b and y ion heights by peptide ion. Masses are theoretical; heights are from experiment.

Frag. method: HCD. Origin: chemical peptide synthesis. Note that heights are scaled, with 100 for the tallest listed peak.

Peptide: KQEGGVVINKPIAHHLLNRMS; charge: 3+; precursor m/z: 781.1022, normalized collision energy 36
```
106.050 (5) y1
254.121 (3) y4(2+)
257.161 (26) b2
386.203 (18) b3
393.191 (13) y3
435.734 (29) y7(2+)
443.225 (11) b4
504.264 (24) y8(2+)
507.234 (21) y4
539.782 (13) y9(2+)
596.324 (8) y10(2+)
599.315 (32) b6
620.318 (45) y5
644.851 (66) y11(2+)
698.383 (26) b7
708.898 (32) y12(2+)
733.403 (74) y6
736.423 (8) b14(2+)
765.920 (18) y13(2+)
811.467 (16) b8
822.462 (34) y14(2+)
870.461 (95) y7
871.996 (26) y15(2+)
925.510 (8) b9
978.552 (24) y18(2+)
1007.520 (39) y8
1043.073 (29) y19(2+)
1078.557 (32) y9
1107.102 (11) y20(2+)
1288.694 (100) y11
1416.789 (8) y12
1530.832 (8) y13
```

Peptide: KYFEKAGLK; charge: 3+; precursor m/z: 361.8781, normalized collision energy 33
```
147.113 (85) y1
260.197 (21) y2
292.166 (5) b2
317.218 (62) y3
388.255 (100) y4
396.734 (15) y7(2+)
439.234 (10) b3
478.266 (8) y8(2+)
516.350 (33) y5
568.277 (8) b4
645.393 (46) y6
792.461 (38) y7
```

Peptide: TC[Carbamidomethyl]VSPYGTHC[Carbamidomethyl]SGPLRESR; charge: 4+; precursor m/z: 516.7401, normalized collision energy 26
```
262.086 (32) b2
262.151 (4) y2
361.154 (5) b3
400.196 (2) y10(3+)
448.186 (2) b4
452.886 (3) y12(3+)
507.241 (7) y13(3+)
531.261 (4) y9(2+)
539.591 (100) y14(3+)
568.602 (92) y15(3+)
599.791 (6) y10(2+)
601.625 (41) y16(3+)
650.315 (2) y11(2+)
654.969 (7) y17(3+)
678.826 (15) y12(2+)
760.357 (10) y13(2+)
808.884 (24) y14(2+)
852.400 (7) y15(2+)
```

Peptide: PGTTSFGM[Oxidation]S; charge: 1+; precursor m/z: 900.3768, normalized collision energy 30
```
155.081 (18) b2
253.085 (45) y2
256.129 (100) b3
310.107 (70) y3
357.177 (90) b4
444.209 (86) b5
457.175 (46) y4
544.207 (46) y5
591.277 (76) b6
645.255 (25) y6
648.299 (31) b7
795.334 (28) b8
```

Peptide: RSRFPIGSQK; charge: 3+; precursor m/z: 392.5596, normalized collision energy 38
```
147.113 (58) y1
200.624 (90) b3(2+)
244.140 (26) b2
274.159 (48) b4(2+)
275.171 (6) y2
322.685 (35) b5(2+)
362.203 (10) y3
379.227 (29) b6(2+)
400.242 (16) b3
407.738 (100) b7(2+)
419.225 (23) y4
451.254 (84) b8(2+)
515.283 (26) b9(2+)
814.468 (29) b7
```

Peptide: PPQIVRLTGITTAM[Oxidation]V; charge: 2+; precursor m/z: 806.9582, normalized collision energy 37
```
118.086 (6) y1
195.113 (15) b2
265.122 (100) y2
323.171 (29) b3
336.159 (21) y3
436.255 (19) b4
437.206 (6) y4
453.282 (6) b8(2+)
481.793 (16) b9(2+)
535.324 (9) b5
538.254 (7) y5
538.335 (27) b10(2+)
588.859 (57) b11(2+)
639.382 (36) b12(2+)
674.901 (30) b13(2+)
691.425 (18) b6
748.419 (7) b14(2+)
962.578 (21) b9
1075.662 (27) b10
1176.710 (13) b11
1177.661 (7) y11
1277.758 (18) b12
1290.745 (7) y12
1348.795 (16) b13
1515.856 (6) y14
```

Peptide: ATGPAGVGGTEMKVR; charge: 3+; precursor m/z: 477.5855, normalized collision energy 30
```
173.092 (29) b2
175.119 (12) y1
230.114 (2) b3
267.165 (6) y4(2+)
274.187 (7) y2
327.166 (2) b4
382.210 (21) y6(2+)
402.282 (10) y3
410.721 (8) y7(2+)
439.232 (72) y8(2+)
488.766 (31) y9(2+)
517.277 (96) y10(2+)
533.323 (18) y4
552.795 (81) y11(2+)
601.322 (51) y12(2+)
629.832 (72) y13(2+)
662.365 (14) y5
680.356 (7) y14(2+)
763.413 (8) y6
820.435 (17) y7
877.456 (100) y8
976.524 (11) y9
1033.546 (18) y10
1104.583 (12) y11
```

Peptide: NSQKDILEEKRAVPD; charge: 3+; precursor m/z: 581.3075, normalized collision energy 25
```
231.098 (89) y2
407.725 (11) y7(2+)
585.330 (22) y10(2+)
706.891 (22) y12(2+)
756.412 (100) b13(2+)
770.920 (11) y13(2+)
814.442 (22) y7
```

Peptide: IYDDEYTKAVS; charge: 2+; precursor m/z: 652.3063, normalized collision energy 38
```
106.050 (44) y1
205.118 (39) y2
276.155 (3) y3
277.155 (93) b2
392.182 (28) b3
404.250 (100) y4
505.298 (45) y5
507.209 (15) b4
636.251 (11) b5
668.361 (11) y6
797.404 (5) y7
799.314 (6) b6
900.362 (3) b7
912.431 (5) y8
1027.458 (11) y9
1028.457 (7) b8
1099.494 (21) b9
1190.521 (5) y10
```

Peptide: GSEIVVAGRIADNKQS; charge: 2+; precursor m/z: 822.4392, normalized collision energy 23
```
234.108 (14) y2
274.103 (12) b3
362.203 (10) y3
387.187 (23) b4
476.246 (42) y4
486.256 (21) b5
579.815 (7) y11(2+)
585.324 (13) b6
591.273 (12) y5
629.349 (9) y12(2+)
656.361 (9) b7
662.310 (8) y6
685.891 (9) y13(2+)
705.889 (14) b14(2+)
750.412 (5) y14(2+)
769.918 (100) b15(2+)
775.394 (3) y7
793.928 (6) y15(2+)
869.484 (7) b9
931.496 (3) y8
982.568 (10) b10
988.517 (22) y9
1053.605 (24) b11
1059.554 (22) y10
1158.623 (19) y11
1168.632 (43) b12
1257.691 (10) y12
1282.675 (8) b13
1410.770 (18) b14
```

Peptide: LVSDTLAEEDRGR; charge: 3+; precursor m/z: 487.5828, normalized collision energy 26
```
213.160 (8) b2
388.242 (2) y3
523.765 (6) y9(2+)
581.278 (4) y10(2+)
624.794 (100) y11(2+)
674.329 (12) y12(2+)
```

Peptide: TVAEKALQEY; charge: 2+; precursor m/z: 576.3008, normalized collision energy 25
```
182.081 (22) y1
201.123 (75) b2
272.160 (8) b3
311.124 (8) y2
401.203 (4) b4
421.243 (3) b8(2+)
439.182 (6) y3
476.243 (3) y8(2+)
485.764 (8) b9(2+)
525.777 (1) y9(2+)
529.298 (2) b5
552.266 (1) y4
600.335 (5) b6
623.304 (2) y5
713.419 (8) b7
751.398 (7) y6
841.478 (14) b8
880.441 (9) y7
951.478 (100) y8
970.520 (11) b9
1050.547 (1) y9
```

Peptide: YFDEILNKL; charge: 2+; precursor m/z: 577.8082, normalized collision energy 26
```
132.102 (4) y1
260.197 (12) y2
311.139 (34) b2
374.240 (20) y3
426.166 (16) b3
487.324 (26) y4
496.277 (3) y8(2+)
512.261 (3) b8(2+)
555.209 (15) b4
600.408 (17) y5
668.293 (11) b5
729.451 (16) y6
781.377 (5) b6
844.477 (100) y7
895.420 (3) b7
991.546 (26) y8
1023.515 (2) b8
```

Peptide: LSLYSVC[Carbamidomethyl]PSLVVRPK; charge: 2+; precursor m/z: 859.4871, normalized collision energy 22
```
201.123 (5) b2
244.166 (15) y2
314.207 (13) b3
400.267 (18) y3
448.290 (1) y8(2+)
477.271 (10) b4
499.335 (14) y4
528.305 (11) y9(2+)
564.303 (7) b5
577.839 (4) y10(2+)
598.404 (19) y5
621.355 (15) y11(2+)
663.371 (13) b6
702.887 (38) y12(2+)
711.488 (4) y6
737.908 (4) b13(2+)
759.429 (25) y13(2+)
798.520 (4) y7
802.945 (14) y14(2+)
823.402 (13) b7
895.572 (100) y8
1007.487 (2) b9
1055.603 (88) y9
1154.671 (22) y10
1241.703 (38) y11
1318.708 (2) b12
1404.767 (11) y12
1474.809 (7) b13
```